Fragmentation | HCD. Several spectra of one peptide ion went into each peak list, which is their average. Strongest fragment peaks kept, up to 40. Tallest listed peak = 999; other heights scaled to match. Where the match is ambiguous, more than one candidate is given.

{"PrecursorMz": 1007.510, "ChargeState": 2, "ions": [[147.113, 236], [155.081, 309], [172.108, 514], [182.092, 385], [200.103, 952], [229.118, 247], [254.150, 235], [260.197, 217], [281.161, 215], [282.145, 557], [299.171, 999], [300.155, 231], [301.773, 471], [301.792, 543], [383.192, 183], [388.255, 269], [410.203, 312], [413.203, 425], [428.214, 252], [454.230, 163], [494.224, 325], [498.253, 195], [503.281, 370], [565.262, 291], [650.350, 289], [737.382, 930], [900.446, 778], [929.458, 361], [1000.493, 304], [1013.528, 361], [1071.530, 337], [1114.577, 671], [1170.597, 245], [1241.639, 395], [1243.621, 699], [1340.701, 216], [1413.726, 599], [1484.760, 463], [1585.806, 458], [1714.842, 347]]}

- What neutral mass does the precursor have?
  Neutral mass = 2 × (m/z − 1.00728) = 2013.005 Da.

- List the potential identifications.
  {"QAVETAK(carb)ETLYSFDQLK": "99%"}

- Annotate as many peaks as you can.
  299.171  b3
200.103  b2
737.382  y6
900.446  b8
1243.621  y10
1114.577  b10
282.145  b3-NH3
172.108  a2
182.092  b2-H2O
503.281  y4
1013.528  y8
410.203  b4-H2O
650.350  y5
388.255  y3
428.214  b4
229.118  int. VE
147.113  y1
300.155  int. AVE
260.197  y2
281.161  b3-H2O

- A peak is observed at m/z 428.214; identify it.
  The m/z 428.214 peak is b4, meaning the first 4 residues (QAVE), charge 1+.